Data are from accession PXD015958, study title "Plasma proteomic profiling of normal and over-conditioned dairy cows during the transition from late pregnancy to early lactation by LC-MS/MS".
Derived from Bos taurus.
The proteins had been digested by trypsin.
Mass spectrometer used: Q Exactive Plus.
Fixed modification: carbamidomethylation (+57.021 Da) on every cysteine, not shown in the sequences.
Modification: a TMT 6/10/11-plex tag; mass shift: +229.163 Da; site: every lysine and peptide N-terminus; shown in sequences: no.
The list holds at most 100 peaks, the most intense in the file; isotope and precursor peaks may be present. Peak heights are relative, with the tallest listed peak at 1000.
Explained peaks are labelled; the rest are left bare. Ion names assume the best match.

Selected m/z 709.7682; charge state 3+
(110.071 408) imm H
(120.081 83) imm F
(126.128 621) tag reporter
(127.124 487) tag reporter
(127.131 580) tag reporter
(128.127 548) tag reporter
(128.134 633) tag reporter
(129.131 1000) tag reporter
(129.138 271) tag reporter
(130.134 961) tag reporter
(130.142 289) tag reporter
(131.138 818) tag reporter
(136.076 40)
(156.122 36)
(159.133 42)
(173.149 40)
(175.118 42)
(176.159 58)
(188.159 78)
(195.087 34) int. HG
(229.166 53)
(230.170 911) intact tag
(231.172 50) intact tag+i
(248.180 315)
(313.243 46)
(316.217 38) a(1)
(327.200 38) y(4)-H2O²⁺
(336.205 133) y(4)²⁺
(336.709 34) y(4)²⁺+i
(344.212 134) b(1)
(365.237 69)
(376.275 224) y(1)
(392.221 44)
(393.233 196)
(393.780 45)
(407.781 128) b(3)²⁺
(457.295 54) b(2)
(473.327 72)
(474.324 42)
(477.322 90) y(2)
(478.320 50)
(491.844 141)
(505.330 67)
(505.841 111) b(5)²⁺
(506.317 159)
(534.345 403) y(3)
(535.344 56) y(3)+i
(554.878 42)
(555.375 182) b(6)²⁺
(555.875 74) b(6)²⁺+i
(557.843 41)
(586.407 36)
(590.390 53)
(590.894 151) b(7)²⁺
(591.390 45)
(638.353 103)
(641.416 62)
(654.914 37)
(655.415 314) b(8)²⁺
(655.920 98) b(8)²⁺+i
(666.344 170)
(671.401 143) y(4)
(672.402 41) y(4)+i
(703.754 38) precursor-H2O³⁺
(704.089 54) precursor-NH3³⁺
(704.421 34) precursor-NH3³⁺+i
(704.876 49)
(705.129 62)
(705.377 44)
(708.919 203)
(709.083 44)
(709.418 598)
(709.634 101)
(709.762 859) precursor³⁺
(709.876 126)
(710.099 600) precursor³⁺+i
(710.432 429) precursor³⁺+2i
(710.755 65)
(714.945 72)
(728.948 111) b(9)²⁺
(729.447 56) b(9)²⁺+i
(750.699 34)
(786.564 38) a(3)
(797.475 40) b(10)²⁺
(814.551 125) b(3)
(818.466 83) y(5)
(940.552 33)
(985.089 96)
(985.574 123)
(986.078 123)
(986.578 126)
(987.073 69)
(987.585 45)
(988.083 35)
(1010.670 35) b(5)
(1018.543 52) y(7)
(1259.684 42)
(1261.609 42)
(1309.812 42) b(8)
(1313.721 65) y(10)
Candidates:
- NLKPVVAEFHGTK (prob. 99%)
Modifications: only the fixed ones | Formula: C90[13C]12H166N21[15N]3O24 | Calculated mass: 2126.2820 Da | Share of listed intensity explained: 75% | Bond coverage: 11 of 12 | Source protein: Serotransferrin (TF, Q29443) | Residues: 94-106 | Protein's organism: Bos taurus | Observed mass: 2126.283 Da | Residues the ladder does not order: P4-V5